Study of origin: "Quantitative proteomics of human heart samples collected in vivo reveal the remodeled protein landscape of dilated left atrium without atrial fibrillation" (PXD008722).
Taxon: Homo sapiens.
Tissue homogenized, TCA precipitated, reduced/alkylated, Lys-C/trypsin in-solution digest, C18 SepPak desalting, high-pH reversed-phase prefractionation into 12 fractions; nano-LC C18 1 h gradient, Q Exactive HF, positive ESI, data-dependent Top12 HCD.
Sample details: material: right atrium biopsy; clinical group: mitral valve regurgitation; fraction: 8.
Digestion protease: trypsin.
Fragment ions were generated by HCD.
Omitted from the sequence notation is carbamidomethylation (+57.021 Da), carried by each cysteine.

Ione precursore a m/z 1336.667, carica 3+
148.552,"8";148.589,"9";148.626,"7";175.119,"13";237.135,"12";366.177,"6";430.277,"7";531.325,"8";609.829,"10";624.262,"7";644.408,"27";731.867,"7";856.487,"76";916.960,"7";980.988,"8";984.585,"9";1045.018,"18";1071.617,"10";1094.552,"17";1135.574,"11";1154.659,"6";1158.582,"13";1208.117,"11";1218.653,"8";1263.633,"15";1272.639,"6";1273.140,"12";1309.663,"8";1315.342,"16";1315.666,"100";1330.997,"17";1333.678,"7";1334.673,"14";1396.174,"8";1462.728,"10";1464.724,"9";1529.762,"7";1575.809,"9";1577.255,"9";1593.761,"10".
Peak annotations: y12-H2O at 1315.666, y8 at 856.487, y6 at 644.408, b17++ at 1045.018, b18++ at 1094.552, precursor-NH3+++ at 1330.997, b10 at 1263.633, b11 at 1334.673, y1 at 175.119, b19++ at 1158.582, b21++ isotope at 1273.140, b2 at 237.135, b20++ at 1208.117, b9 at 1135.574, y11++ at 609.829, b12 at 1462.728, y14 at 1593.761, y10 at 1071.617, y13 at 1464.724, b13 at 1575.809, y9 at 984.585, y5 at 531.325, y11 at 1218.653, b16++ at 980.988, b12++ at 731.867, y12 at 1333.678, y4 at 430.277, b15++ at 916.960, b5 at 624.262, y14-CH4SO at 1529.762, b21++ at 1272.639, y11-CH4SO at 1154.659, b3 at 366.177
Candidate: VHEEEIRELQAQLQEQQVQVEMDM[+15.9949]SKPDLTAALR
Match confidence: near certain, 99%
PTMs: oxidation on M24
Chemical formula: C168H279N49O60S2
Theoretical neutral mass: 4006.9728 Da
Bond coverage: 24 of 33
Protein match: Desmin (DES, P17661)
Location: 242-275
Species: Homo sapiens
Neutral mass: 4006.979 Da
Stretches of unproven order: V1-H2, I6-L9, Q14-E15, P27-D28, A31-L33